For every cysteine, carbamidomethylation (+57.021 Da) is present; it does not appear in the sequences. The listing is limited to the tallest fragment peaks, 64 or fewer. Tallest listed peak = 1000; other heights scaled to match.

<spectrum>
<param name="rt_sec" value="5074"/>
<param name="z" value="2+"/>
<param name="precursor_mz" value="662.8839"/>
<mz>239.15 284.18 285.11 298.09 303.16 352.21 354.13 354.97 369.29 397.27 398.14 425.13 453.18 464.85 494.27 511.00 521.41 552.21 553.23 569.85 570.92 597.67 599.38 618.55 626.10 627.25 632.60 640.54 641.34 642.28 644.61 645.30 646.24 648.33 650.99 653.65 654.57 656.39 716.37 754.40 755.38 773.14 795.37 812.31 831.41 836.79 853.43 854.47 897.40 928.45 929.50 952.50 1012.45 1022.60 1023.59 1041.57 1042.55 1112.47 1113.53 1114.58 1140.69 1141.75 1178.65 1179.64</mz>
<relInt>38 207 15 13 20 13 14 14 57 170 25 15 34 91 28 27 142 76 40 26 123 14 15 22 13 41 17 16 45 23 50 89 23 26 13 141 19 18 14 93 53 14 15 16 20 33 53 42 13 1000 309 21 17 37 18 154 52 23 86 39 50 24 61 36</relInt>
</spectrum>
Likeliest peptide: ALVLPDWQVGVK
Confidence: very high
Monoisotopic mass: 1323.7551 Da
Precursor error: -1.4 ppm
Matched intensity: 68%
Bond coverage: 6 of 11
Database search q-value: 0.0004
Species: Escherichia coli
Termini: one end was not made by the enzyme
Peak labels: 284.18 [b3], 303.16 [y3], 369.29 [a4], 397.27 [b4], 398.14 [b4 13C], 464.85 [y8++], 494.27 [b5], 521.41 [y9++], 570.92 [y10++], 653.65 [p-H2O++], 831.41 [y7], 928.45 [y8], 929.50 [y8 13C], 1022.60 [b9], 1041.57 [y9], 1042.55 [y9 13C], 1140.69 [y10], 1141.75 [y10 13C], 1178.65 [b11], 1179.64 [b11 13C]

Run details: Source species: Escherichia coli. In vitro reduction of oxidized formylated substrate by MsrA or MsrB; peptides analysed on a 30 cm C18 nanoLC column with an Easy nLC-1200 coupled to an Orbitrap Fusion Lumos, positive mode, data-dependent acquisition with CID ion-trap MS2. The sample: method: C18 nanoLC, Orbitrap Fusion Lumos, positive mode, DDA CID. Proteolysis was carried out with trypsin. Tandem mass spectra were obtained by CID. Fragments were measured at unit resolution, so match them within 0.5 m/z.